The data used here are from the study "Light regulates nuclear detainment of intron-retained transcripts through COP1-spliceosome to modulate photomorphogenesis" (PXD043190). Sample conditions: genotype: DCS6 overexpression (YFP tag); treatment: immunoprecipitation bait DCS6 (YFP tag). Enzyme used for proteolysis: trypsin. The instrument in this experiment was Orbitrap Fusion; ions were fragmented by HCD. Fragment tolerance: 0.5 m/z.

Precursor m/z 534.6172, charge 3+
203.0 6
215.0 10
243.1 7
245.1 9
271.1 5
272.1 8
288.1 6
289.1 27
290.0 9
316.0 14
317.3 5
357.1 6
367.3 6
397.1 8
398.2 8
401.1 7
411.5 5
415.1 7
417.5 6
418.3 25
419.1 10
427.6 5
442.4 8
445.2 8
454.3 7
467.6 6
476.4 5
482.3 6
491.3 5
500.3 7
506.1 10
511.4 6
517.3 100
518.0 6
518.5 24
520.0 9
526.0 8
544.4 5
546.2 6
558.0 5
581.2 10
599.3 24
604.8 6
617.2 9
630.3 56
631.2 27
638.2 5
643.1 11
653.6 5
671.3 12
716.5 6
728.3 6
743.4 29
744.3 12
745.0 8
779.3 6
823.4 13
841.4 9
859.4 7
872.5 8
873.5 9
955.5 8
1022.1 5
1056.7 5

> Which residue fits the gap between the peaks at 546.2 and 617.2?
The separation is 71.0, consistent with alanine (A) at residue mass 71.0.

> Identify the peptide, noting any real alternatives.
TTVDEALELLVENR (0.99)

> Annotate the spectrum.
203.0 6 ?
215.0 10 ?
243.1 7 ?
245.1 9 ?
271.1 5 y2-H2O
272.1 8 y2-NH3
288.1 6 ?
289.1 27 y2
290.0 9 ?
316.0 14 ?
317.3 5 ?
357.1 6 ?
367.3 6 ?
397.1 8 ?
398.2 8 ?
401.1 7 y3-NH3
411.5 5 ?
415.1 7 ?
417.5 6 ?
418.3 25 ?
419.1 10 ?
427.6 5 ?
442.4 8 ?
445.2 8 ?
454.3 7 ?
467.6 6 ?
476.4 5 ?
482.3 6 ?
491.3 5 ?
500.3 7 ?
506.1 10 ?
511.4 6 ?
517.3 100 y4
518.0 6 ?
518.5 24 ?
520.0 9 y9-H2O²⁺
526.0 8 ?
544.4 5 ?
546.2 6 b5
558.0 5 ?
581.2 10 ?
599.3 24 b6-H2O
604.8 6 ?
617.2 9 b6
630.3 56 y5
631.2 27 y5 isotope
638.2 5 ?
643.1 11 ?
653.6 5 ?
671.3 12 ?
716.5 6 ?
728.3 6 ?
743.4 29 y6
744.3 12 y6 isotope
745.0 8 ?
779.3 6 ?
823.4 13 ?
841.4 9 ?
859.4 7 b8
872.5 8 y7
873.5 9 ?
955.5 8 ?
1022.1 5 ?
1056.7 5 y9

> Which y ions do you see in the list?
y2, y4, y5, y6, y7 and y9.

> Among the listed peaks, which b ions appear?
b5, b6 and b8.